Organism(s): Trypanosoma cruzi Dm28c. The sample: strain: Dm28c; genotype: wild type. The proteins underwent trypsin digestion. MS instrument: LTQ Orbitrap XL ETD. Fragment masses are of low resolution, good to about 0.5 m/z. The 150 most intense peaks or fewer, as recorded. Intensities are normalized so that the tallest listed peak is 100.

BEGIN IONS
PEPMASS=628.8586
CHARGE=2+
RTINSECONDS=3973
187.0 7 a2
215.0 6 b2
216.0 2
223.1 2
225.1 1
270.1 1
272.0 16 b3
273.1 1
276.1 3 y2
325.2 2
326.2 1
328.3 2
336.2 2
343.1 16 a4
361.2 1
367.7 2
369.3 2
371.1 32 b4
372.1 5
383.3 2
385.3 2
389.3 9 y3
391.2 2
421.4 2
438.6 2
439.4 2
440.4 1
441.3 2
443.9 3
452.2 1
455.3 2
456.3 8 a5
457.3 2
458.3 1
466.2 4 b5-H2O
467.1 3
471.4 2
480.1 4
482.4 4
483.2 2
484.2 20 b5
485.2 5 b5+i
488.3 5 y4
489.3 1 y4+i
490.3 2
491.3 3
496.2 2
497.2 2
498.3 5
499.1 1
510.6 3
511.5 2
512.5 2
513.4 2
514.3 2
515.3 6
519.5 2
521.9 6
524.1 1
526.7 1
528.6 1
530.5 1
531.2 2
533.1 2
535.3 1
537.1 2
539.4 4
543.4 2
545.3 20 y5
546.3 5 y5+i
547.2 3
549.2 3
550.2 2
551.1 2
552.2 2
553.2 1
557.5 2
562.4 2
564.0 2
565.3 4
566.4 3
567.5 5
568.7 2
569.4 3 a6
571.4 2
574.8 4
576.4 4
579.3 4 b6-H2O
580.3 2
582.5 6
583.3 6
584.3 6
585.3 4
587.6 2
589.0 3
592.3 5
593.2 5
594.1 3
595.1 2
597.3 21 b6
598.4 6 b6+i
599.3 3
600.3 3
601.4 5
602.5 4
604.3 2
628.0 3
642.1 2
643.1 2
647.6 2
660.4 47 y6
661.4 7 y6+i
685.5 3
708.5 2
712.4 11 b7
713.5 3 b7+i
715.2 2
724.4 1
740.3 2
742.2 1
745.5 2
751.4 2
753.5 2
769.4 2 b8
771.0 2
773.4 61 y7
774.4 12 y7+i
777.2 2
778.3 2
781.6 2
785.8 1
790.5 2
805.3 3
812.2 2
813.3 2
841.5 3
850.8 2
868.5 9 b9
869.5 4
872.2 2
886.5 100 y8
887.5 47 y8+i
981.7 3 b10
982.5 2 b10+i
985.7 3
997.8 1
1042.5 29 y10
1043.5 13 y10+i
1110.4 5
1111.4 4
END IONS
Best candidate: DVGVLLDGVLEK
Match confidence: secure
Alternative assignments: none found
Calculated monoisotopic mass: 1255.7024 Da; Precursor error: +0.2 ppm; From protein: SCD domain-containing protein (TCDM_03197, V5DKY5); Protein's organism: Trypanosoma cruzi; Residues whose order the peaks leave open: D1-V2, E11-K12